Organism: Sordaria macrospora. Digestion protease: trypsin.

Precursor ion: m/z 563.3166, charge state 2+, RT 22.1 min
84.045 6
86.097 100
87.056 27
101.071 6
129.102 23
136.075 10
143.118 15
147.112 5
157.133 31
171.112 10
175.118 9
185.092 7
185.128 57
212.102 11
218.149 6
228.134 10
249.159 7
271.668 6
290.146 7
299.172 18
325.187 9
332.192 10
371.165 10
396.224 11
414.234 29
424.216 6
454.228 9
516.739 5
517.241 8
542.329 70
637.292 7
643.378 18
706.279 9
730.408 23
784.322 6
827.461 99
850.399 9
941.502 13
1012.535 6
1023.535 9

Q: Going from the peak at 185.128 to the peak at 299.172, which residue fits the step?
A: Delta = 114.044; match: asparagine (N) (residue mass 114.043).

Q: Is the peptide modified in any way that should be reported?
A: Nope.

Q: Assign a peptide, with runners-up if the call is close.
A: IANPSTPLNAK
Estimated probability: 99%

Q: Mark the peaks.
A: {"86.10": "imm L/I", "827.46": "y8", "542.33": "y5", "185.13": "b2", "157.13": "a2", "414.23": "y8^2", "87.06": "imm N", "730.41": "y7", "129.10": "y1-H2O", "643.38": "y6", "299.17": "b3", "941.50": "y9", "396.22": "b4", "212.10": "internal NP", "228.13": "internal LN", "332.19": "y3", "325.19": "internal PLN", "185.09": "internal PS", "1012.54": "y10", "218.15": "y2", "271.67": "y5^2", "147.11": "y1"}

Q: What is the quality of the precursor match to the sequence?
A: By calculation the m/z is 563.3168, which means an error of -0.3 ppm.